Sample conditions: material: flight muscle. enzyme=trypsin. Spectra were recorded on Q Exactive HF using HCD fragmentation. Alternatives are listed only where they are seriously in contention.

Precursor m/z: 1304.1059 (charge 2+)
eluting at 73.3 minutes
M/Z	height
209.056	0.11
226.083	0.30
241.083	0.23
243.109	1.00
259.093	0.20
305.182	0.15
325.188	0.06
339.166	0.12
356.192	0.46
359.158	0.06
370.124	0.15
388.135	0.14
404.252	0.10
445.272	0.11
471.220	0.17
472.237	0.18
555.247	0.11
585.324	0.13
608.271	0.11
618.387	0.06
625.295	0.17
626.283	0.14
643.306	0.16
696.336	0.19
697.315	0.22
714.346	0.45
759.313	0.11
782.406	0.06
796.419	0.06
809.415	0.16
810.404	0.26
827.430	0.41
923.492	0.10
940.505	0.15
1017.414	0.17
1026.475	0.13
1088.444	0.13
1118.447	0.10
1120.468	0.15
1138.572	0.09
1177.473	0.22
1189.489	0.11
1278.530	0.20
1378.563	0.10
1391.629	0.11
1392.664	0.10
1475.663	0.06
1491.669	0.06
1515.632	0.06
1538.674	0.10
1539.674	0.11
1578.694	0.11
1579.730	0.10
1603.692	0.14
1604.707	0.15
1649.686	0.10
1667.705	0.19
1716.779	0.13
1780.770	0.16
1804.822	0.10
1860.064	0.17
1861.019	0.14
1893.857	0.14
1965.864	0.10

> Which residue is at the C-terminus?
A = alanine.

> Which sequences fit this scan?
NQIDTAALIEM(ox)LTGKGEEEEEEAA
Chance of being right: 0.99

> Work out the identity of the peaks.
1120.468 y10; 1177.473 y11 +G; 1278.530 y12 +T; 1391.629 y13 +L; 1538.674 y14 +M(ox); 1667.705 y15 +E; 1780.770 y16 +I; 1893.857 y17 +L; 243.109 b2 +NQ; 356.192 b3 +I; 471.220 b4 +D; 643.306 b6 +TA; 714.346 b7 +A; 827.430 b8 +L; 940.505 b9 +I; 1603.692 y15-CH4SO; 1649.686 y15-H2O; 1716.779 y16-CH4SO; 226.083 b2-NH3; 339.166 b3-NH3; 555.247 b5-NH3; 625.295 b6-H2O; 626.283 b6-NH3; 696.336 b7-H2O; 697.315 b7-NH3; 809.415 b8-H2O; 810.404 b8-NH3; 923.492 b9-NH3; 241.083 internal-EE-H2O; 259.093 internal-EE; 359.158 internal-DTAA; 370.124 internal-EEE-H2O; 388.135 internal-EEE; 1539.674 y14 13C; 1604.707 y15-CH4SO 13C

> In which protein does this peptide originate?
Myosin regulatory light chain 2 (Mlc2, P18432), residues 199 to 222; the same sequence is also encoded elsewhere (other genes: 1).

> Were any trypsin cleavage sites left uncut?
Missed cleavages: 1; C-terminal to K15.